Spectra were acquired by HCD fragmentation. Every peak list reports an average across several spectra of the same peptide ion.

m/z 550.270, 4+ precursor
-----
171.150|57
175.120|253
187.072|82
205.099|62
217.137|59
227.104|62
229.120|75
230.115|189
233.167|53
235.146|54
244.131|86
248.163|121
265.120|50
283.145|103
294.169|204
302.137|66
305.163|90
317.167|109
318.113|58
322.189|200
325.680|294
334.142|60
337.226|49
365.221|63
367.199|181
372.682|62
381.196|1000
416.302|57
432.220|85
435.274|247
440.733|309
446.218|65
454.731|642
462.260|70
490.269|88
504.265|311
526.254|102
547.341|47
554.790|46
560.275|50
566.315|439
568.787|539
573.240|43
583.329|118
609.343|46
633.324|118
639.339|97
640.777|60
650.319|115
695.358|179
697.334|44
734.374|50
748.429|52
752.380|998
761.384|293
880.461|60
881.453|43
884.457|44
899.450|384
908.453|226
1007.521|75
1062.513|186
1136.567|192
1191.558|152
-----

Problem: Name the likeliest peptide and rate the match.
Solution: RHPAGNQFVEYFGEMLFR, 0.99

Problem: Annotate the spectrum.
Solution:
175.120 y_1
187.072 int. GE
205.099 int. FG
229.120 int. VE
294.169 b_2
305.163 y_2-NH3
317.167 b_6^2
318.113 int. GEM
322.189 y_2
334.142 int. FGE
372.682 b_7-NH3^2
381.196 b_7^2
435.274 y_3
446.218 b_8-NH3^2
454.731 b_8^2
462.260 b_4
504.265 b_9^2
560.275 b_10-NH3^2
566.315 y_4
568.787 b_10^2
633.324 b_6
650.319 b_11^2
695.358 y_5
734.374 y_6-H2O
752.380 y_6
761.384 b_7
880.461 a_8
881.453 a_8+i
899.450 y_7
908.453 b_8
1007.521 b_9
1062.513 y_8
1136.567 b_10
1191.558 y_9

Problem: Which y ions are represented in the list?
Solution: y1, y2, y3, y4, y5, y6, y7, y8 and y9.

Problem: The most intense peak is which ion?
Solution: The peak at m/z 381.196 comes from b_7^2, that is, the first 7 residues (RHPAGNQ), charge 2+.

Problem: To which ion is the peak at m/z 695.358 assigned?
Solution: m/z 695.358 corresponds to y_5, i.e. the last 5 residues (EMLFR), charge 1+.